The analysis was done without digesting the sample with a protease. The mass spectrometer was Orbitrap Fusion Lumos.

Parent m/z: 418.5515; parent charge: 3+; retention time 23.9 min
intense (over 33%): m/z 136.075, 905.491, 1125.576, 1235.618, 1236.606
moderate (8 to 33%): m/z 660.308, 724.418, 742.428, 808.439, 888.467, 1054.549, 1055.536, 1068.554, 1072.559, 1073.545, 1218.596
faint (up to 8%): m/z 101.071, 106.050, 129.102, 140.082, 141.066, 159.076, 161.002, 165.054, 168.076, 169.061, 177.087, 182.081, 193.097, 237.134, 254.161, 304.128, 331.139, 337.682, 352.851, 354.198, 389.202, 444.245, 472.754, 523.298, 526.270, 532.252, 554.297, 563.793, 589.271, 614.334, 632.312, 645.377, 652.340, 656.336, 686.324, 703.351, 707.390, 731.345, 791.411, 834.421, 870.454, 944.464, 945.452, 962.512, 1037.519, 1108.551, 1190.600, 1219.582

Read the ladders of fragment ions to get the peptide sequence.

A precursor at m/z 418.5515 with charge 3+ means a neutral mass of 1252.633 Da.

Take water plus a proton (19.018) as the start and read the y series from the C-terminus:
y1 182.081: +163.063 = Y
y? 523.298: +341.217 = a stretch that the mass alone does not identify
y? 652.340: +129.042 = E
y? 808.439: +156.099 = R
y? 905.491: +97.052 = P
y? 1068.554: +163.063 = Y
y? 1125.576: +57.022 = G
Whole peptide (MH+) minus the last y ion: 128.06 = Q

b fragments, read from the N-terminus, starting with one proton (1.007):
b? 731.345: +730.338 = a stretch that the mass alone does not identify
b? 944.464: +213.119 = a gap that could be G + R, or N + V
b? 1072.559: +128.095 = K
From: last b ion; to: whole peptide (MH+ - H2O); difference: 163.07 = Y

The steps fix QGYPRE<213.119>KY, where a mass stands for residues that they leave open.

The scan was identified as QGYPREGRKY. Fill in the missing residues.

- GR: calculated 213.123, observed 213.119
Peptide mass: 1252.631 Da (calculated).

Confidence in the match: near certain, 99%
Fragment ions: a1 at 101.07 | imm Y at 136.08 | b2-H2O at 168.08 | b2-NH3 at 169.06 | y1 at 182.08 | PR internal at 254.16 | b3-H2O at 331.14 | y7-H2O^2+ at 444.25 | y4 at 523.30 | y8-NH3^2+ at 526.27 | y5 at 652.34 | a6 at 703.35 | PREGRK internal at 724.42 | b6 at 731.35 | y6-NH3 at 791.41 | y6 at 808.44 | y7-NH3 at 888.47 | y7 at 905.49 | b8 at 944.46 | b9-H2O at 1054.55 | b9-NH3 at 1055.54 | y8 at 1068.55 | b9 at 1072.56 | y9-NH3 at 1108.55 | y9 at 1125.58